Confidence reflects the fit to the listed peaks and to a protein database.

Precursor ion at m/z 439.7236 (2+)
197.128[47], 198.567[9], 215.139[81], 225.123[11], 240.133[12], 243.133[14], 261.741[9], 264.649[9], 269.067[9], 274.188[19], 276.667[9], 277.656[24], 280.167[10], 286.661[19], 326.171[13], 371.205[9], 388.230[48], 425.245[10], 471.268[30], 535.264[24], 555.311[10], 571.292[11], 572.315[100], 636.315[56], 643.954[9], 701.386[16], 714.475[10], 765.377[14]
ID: ELTM[+15.9949]NVR 99%
Modified residues: oxidation on M4
Formula: C35H63N11O13S
Calculated monoisotopic mass: 877.4328 Da
Error: -0.1 ppm
Share of listed intensity explained: 63%
From protein: Cell shape-determining protein MreB (mreB-1, Q8KEY5)
Residues: 224-230
Annotation:
197.128[47] unassigned, 198.567[9] unassigned, 215.139[81] a2, 225.123[11] b2-H2O, 240.133[12] unassigned, 243.133[14] b2, 261.741[9] unassigned, 264.649[9] unassigned, 269.067[9] unassigned, 274.188[19] y2, 276.667[9] unassigned, 277.656[24] unassigned, 280.167[10] unassigned, 286.661[19] unassigned, 326.171[13] b3-H2O, 371.205[9] y3-NH3, 388.230[48] y3, 425.245[10] unassigned, 471.268[30] y4-CH4SO, 535.264[24] y4, 555.311[10] unassigned, 571.292[11] unassigned, 572.315[100] y5-CH4SO, 636.315[56] y5, 643.954[9] unassigned, 701.386[16] unassigned, 714.475[10] unassigned, 765.377[14] unassigned

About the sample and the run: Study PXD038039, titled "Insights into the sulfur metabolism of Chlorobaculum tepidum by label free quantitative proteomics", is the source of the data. Organism of origin: Chlorobaculum tepidum TLS. Recorded for this sample: material: whole cell lysate; time: 40 hours post incubation. Proteins were subjected to digestion with trypsin. Dissociation method: HCD.